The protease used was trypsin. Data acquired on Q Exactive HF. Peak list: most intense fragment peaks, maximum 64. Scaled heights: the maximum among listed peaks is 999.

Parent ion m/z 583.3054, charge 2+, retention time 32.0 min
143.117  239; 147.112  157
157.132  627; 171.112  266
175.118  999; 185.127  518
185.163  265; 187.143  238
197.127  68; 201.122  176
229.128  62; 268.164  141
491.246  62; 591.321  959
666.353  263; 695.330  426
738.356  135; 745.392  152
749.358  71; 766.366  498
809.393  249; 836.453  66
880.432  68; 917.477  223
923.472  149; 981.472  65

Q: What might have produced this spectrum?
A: ALTAAM[Oxidation]PTFAR
Estimated probability: 0.99
Alternatives: nothing close

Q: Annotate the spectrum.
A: 175.118 is y1, 591.321 is y5, 738.356 is y6, 809.393 is y7, 880.432 is y8, 981.472 is y9, 491.246 is y9^2+, 185.127 is b2, 229.128 is y2-17, 745.392 is y7-64, 917.477 is y9-64, 268.164 is b3-18, 157.132 is a2

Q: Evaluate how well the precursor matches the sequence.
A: Computed m/z 583.3053, giving +0.1 ppm error.

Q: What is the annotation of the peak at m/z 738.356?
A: The signal at m/z 738.356 corresponds to y6, namely the last 6 residues (MPTFAR), charge 1+.

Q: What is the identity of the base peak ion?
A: The peak at m/z 175.118 is the ion y1, which here means the last residue (R), charge 1+.

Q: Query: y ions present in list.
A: y1, y5, y6, y7, y8 and y9.